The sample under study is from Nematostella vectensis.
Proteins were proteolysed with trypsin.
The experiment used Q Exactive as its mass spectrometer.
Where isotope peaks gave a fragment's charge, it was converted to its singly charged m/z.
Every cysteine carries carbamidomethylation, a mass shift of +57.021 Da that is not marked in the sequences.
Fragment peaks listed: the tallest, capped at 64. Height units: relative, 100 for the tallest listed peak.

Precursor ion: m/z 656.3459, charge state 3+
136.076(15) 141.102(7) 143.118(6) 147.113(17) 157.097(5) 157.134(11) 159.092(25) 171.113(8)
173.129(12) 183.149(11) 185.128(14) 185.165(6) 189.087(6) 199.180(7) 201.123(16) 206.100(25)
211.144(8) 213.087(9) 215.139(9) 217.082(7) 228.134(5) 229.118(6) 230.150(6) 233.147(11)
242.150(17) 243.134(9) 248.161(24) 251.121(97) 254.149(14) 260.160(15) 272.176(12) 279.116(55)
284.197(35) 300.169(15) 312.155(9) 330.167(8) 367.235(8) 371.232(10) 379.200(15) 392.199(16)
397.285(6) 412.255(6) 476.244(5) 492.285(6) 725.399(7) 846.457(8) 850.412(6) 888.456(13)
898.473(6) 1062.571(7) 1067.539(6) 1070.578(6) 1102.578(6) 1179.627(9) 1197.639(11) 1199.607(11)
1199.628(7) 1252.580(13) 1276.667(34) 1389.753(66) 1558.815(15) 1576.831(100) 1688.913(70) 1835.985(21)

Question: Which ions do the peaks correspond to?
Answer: 251.12: a2; 1688.91: y14; 1389.75: y12; 279.12: b2; 1276.67: y11; 159.09: Imm-W; 248.16: y2; 1835.99: y15; 147.11: y1; 392.20: b3; 1558.82: y13-NH3; 379.20: y3; 300.17: int. LW; 888.46: y8-H2O; 272.18: int. LW-CO; 215.14: int. TL; 1062.57: y9; 492.29: y4; 230.15: y2-H2O

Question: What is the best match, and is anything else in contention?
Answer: MFLWLVDRANQTLMTK
Est. probability: 99%

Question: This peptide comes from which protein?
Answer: Uncharacterized protein (NEMVEDRAFT_v1g93924, A7RUG0), residues 432 to 447 (not unique: other genes encoding it, 1).

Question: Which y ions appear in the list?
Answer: y1, y2, y3, y4, y9, y11, y12, y14 and y15.

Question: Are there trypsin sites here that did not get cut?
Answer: Missed after R8; count 1.

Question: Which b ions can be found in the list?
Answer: b2 and b3.